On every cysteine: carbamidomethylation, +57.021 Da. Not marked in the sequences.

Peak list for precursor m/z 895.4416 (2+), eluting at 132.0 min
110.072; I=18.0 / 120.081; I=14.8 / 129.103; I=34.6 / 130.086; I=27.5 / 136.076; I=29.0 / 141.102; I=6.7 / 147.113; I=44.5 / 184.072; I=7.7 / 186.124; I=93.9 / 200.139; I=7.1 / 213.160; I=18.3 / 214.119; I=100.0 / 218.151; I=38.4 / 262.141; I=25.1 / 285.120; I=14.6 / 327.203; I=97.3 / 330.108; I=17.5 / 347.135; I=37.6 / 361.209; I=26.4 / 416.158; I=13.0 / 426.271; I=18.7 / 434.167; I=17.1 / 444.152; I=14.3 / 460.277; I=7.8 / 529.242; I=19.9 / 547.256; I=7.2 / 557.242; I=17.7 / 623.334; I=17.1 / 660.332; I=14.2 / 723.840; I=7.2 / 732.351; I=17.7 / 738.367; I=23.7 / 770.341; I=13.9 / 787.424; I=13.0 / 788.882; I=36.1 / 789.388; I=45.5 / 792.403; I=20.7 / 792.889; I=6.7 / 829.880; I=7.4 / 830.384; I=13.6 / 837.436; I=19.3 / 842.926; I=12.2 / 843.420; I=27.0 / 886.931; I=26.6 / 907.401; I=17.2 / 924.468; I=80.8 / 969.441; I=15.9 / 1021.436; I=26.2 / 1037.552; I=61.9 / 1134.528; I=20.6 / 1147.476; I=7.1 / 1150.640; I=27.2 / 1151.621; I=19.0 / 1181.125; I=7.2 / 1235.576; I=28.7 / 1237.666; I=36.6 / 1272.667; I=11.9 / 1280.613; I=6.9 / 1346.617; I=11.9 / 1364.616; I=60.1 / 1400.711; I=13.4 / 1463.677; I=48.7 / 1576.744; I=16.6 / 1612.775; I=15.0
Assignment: NVLVETLNHEMYEAK, probability 99%
Modifications: none | Matched intensity: 56% | Bond coverage: 11 of 14 | Protein: Amine oxidase [flavin-containing] B (MAOB, P27338) | Protein positions: 244-258 | Protein's organism: Homo sapiens | Observed mass: 1788.869 Da
Fragment annotation: Imm-H at 110.072; y(1)-H2O at 129.103; y(1)-NH3 at 130.086; Imm-Y at 136.076; y(1) at 147.113; a(2) at 186.124; y(2)-H2O at 200.139; internal VL at 213.160; b(2) at 214.119; y(2) at 218.151; b(3) at 327.203; b(4) at 426.271; y(12)-NH3 2+ at 723.840; y(12) 2+ at 732.351; y(6) at 770.341; y(13) 2+ at 788.882; y(13) 2+ isotope at 789.388; p-NH3 2+ at 886.931; y(7) at 907.401; y(8) at 1021.436; y(9) at 1134.528; y(10) at 1235.576; b(11) at 1280.613; y(11)-H2O at 1346.617; y(11) at 1364.616; y(12) at 1463.677; y(13) at 1576.744

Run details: Origin (species): Homo sapiens. The sample: method: Q Exactive, LC-MS/MS. Fragmentation technique: HCD.